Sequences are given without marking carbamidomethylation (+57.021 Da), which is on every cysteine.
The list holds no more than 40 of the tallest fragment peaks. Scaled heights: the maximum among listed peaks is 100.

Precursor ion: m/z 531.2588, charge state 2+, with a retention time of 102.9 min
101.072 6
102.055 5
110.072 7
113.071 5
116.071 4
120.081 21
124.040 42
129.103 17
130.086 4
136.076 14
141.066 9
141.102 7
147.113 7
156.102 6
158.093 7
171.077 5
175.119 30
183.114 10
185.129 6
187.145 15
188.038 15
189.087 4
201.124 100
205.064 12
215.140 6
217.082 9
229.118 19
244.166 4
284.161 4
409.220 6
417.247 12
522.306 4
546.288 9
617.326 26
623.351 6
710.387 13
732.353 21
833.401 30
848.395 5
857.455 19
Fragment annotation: 175.119 [y1], 417.247 [y3], 546.288 [y4], 617.326 [y5], 732.353 [y6], 833.401 [y7], 229.118 [b2], 158.093 [y1-NH3], 201.124 [a2], 187.145 [internal LT-CO], 189.087 [internal TD-CO], 215.140 [internal LT], 217.082 [internal TD], 102.055 [imm(E)]
Candidates:
1. DLTDAELER - 0.99
Chemical formula: C43H72N12O19
Calculated monoisotopic mass: 1060.5037 Da
Precursor mass error: -0.6 ppm
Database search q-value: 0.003
Source protein: Small ribosomal subunit protein uS13 (rpsM, Q7WRA0)
Precursor neutral mass: 1060.503 Da

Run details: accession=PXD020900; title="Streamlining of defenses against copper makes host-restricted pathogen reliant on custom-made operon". Organism(s): Bordetella bronchiseptica. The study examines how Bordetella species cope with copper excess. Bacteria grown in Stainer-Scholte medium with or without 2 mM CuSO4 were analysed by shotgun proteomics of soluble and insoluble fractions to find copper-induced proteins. Experimental condition: material: cells; medium: Stainer-Scholte medium. Digestion of the proteins employed trypsin. Data were collected on Q Exactive.